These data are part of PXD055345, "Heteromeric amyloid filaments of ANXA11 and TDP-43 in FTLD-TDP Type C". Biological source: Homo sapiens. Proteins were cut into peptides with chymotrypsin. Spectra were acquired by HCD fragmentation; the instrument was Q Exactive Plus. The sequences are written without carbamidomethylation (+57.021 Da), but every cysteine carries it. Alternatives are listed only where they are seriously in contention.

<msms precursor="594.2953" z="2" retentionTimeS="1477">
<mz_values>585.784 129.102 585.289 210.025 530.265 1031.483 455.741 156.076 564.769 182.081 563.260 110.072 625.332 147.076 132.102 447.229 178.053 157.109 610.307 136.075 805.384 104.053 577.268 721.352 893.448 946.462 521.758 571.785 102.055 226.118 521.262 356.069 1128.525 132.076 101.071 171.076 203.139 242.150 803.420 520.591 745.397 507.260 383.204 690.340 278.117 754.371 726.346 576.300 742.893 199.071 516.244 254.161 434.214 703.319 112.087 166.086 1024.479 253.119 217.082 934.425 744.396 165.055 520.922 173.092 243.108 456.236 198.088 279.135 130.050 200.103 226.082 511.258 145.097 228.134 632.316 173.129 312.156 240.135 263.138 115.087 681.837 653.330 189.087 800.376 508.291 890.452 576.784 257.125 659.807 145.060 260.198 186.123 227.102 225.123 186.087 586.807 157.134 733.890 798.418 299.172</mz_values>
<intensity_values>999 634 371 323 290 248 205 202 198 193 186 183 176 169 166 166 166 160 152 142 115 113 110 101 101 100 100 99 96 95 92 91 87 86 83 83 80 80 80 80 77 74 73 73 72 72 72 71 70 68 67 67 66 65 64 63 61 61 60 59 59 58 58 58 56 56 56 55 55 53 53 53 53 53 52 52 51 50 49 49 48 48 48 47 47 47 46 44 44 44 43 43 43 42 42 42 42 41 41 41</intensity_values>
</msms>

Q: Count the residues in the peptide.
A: Peptide length = 9 residues.

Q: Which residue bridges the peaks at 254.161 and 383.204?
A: Delta = 129.043; match: glutamate (E) (residue mass 129.043).

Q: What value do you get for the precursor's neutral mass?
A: Take the m/z, subtract 1.00728, multiply what remains by 2, and you get 1186.576 Da.

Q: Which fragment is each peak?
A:
147.076	y1 +Q
278.117	y2 +M
434.214	y3 +R
563.260	y4 +E
805.384	y6 +LE
934.425	y7 +E
1031.483	y8 +P
516.244	y8^2+
254.161	b2 +RP
383.204	b3 +E
625.332	b5 +LE
754.371	b6 +E
455.741	b7^2+ +R
521.262	b8^2+ +M
130.050	y1-NH3
240.135	b4-NH3^2+
893.448	b7-NH3
447.229	b7-NH3^2+
1024.479	b8-NH3
585.289	precursor-H2O^2+
585.784	precursor-NH3^2+
101.071	imm(Q)
102.055	imm(E)
104.053	imm(M)
112.087	imm(R-NH3)

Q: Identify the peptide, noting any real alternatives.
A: RPELEERMQ - 99%